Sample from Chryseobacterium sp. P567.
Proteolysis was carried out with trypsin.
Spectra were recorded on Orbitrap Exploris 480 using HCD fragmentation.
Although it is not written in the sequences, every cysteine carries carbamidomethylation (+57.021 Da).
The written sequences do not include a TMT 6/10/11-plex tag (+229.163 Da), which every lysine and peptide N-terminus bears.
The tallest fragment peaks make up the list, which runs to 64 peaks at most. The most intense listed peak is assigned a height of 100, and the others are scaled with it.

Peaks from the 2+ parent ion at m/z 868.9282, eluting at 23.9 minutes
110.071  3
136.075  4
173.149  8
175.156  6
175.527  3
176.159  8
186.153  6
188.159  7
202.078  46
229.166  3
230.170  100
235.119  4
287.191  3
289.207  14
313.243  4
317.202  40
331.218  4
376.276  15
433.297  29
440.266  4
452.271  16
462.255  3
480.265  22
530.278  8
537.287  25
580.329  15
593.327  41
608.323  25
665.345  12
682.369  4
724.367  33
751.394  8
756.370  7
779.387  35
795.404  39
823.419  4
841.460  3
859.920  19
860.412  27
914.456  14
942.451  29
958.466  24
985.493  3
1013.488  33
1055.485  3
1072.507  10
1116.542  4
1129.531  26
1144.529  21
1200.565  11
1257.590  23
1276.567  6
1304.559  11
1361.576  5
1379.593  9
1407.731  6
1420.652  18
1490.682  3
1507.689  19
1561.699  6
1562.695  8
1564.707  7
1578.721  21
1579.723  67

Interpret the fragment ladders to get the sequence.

At charge 2+, a precursor m/z of 868.9282 gives a neutral mass of 1735.842 Da.

y ladder, starting at 19.018 for water plus a proton, read from the C-terminus:
y1 376.276: +357.258 = K(+229.16)
y2 433.297: +57.021 = G
y3 593.327: +160.030 = C(+57.02)
y4 724.367: +131.040 = M
y5 795.404: +71.037 = A
y6 958.466: +163.062 = Y
y7 1072.507: +114.041 = N
y8 1129.531: +57.024 = G
y9 1200.565: +71.034 = A
y10 1257.590: +57.025 = G
y11 1420.652: +163.062 = Y
Subtracting the last y ion from MH+: 316.20 = S with the terminal +229.16

b-ion ladder, read starting at the N-terminus, from a single proton (1.007):
b1 317.202: +316.195 = S with the terminal +229.16
b2 480.265: +163.063 = Y
b3 537.287: +57.022 = G
b4 608.323: +71.036 = A
b5 665.345: +57.022 = G
b6 779.387: +114.042 = N
b7 942.451: +163.064 = Y
b8 1013.488: +71.037 = A
b9 1144.529: +131.041 = M
b10 1304.559: +160.030 = C(+57.02)
b11 1361.576: +57.017 = G
Interval from the last b ion to the full peptide (MH+ less H2O): 357.26 = K(+229.16)

The peptide matched here is SYGAGNYAMCGK; its mass is calculated as 1735.843 Da.

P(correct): 99%
Peak assignments:
376.276 y1 +K
433.297 y2 +G
593.327 y3 +C
724.367 y4 +M
795.404 y5 +A
958.466 y6 +Y
1072.507 y7 +N
1129.531 y8 +G
1200.565 y9 +A
1257.590 y10 +G
1420.652 y11 +Y
317.202 b1 +S
480.265 b2 +Y
537.287 b3 +G
608.323 b4 +A
665.345 b5 +G
779.387 b6 +N
942.451 b7 +Y
1013.488 b8 +A
1144.529 b9 +M
1304.559 b10 +C
1361.576 b11 +G
1055.485 y7-NH3
462.255 b2-H2O
289.207 a1
452.271 a2
580.329 a4
751.394 a6
914.456 a7
985.493 a8
1276.567 a10
859.920 precursor-H2O++
860.412 precursor-NH3++
136.075 immonium Y
230.170 whole tag